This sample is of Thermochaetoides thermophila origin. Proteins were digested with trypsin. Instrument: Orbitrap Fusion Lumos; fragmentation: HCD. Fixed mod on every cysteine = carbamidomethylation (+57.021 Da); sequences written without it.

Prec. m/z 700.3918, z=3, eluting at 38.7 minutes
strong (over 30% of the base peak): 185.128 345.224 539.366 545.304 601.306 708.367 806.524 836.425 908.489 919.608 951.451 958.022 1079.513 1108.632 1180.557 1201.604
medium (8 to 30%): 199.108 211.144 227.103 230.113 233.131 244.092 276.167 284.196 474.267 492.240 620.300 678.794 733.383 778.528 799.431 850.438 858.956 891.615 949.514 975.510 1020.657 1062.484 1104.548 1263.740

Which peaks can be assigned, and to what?
345.22: y3
474.27: y4
545.30: y5
708.37: y6
836.43: y7
951.45: y8
1079.51: y9
1180.56: y10
858.96: y15++
908.49: y16++
958.02: y17++
185.13: b2
284.20: b3
539.37: b5
806.52: b8
919.61: b9
1020.66: b10
1263.74: b12
1062.48: y9-NH3
850.44: y15-NH3++
949.51: y17-NH3++
778.53: a8
891.62: a9
230.11: int(TQ)
244.09: int(QD)

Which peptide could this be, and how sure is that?
ALVVRPGLLTQDQYAEAVR (confidence 99%)
Likely co-fragmented peptide: VVPEELLQTDTR/2 at m/z 700.37, with y2 276.17, y4 492.24, y5 620.30, y6 733.38, y8 975.51, y9 1104.55, y10 1201.60